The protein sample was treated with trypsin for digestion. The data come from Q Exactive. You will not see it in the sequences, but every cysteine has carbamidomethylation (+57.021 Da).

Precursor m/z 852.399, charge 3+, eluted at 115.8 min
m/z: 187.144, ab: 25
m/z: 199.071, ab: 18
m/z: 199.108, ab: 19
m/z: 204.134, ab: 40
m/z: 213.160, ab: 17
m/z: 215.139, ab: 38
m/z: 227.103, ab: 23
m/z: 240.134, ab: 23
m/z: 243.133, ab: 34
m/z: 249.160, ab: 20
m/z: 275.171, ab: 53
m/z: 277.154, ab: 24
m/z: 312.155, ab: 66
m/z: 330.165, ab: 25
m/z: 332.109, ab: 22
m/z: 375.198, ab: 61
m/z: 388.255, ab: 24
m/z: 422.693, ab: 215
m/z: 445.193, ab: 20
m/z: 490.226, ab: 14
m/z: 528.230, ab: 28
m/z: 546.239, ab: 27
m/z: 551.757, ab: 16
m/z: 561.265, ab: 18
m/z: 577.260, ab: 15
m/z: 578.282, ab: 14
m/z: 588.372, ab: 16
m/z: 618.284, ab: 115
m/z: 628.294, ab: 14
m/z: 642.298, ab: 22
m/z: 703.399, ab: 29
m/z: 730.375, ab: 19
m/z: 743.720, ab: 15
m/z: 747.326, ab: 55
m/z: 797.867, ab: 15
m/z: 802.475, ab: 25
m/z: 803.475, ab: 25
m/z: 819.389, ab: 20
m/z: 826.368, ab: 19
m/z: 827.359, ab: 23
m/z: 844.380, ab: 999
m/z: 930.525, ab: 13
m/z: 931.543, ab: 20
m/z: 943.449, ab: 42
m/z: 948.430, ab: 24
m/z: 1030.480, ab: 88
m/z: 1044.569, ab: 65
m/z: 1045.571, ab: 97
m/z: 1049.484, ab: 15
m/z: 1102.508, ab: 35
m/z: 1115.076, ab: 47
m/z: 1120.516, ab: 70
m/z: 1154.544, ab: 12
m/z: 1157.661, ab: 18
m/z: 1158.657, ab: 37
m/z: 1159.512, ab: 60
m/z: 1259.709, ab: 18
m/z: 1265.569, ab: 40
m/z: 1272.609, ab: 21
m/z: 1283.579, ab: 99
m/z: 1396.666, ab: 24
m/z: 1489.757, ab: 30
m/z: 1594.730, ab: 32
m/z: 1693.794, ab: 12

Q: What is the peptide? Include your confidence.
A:
1) EKFGDELETAYLESVPEGADAER	high

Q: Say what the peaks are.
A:
375.198 y3
490.226 y4
561.265 y5
618.284 y6
747.326 y7
844.380 y8
422.693 y8²⁺
943.449 y9
1030.480 y10
1159.512 y11
1272.609 y12
577.260 b5
819.389 b7
948.430 b8
1049.484 b9
1120.516 b10
1283.579 b11
642.298 b11²⁺
1396.666 b12
826.368 y8-H2O
827.359 y8-NH3
628.294 y12-NH3²⁺
240.134 b2-H2O
1102.508 b10-H2O
551.757 b10-H2O²⁺
1265.569 b11-H2O
1594.730 b14-H2O
797.867 b14-H2O²⁺
1693.794 b15-H2O
199.108 int(PE-CO)
227.103 int(PE)
243.133 int(EL)
249.160 int(YL-CO)
277.154 int(YL)
Probably mixed in: LTDDTINQVDSLLAGK (2+), giving y2 204.134, b2 215.139, y3 275.171, b3 330.165, y4 388.255, b4 445.193, b5 546.239, y6 588.372, y7 703.399, y9 930.525, y10 1044.569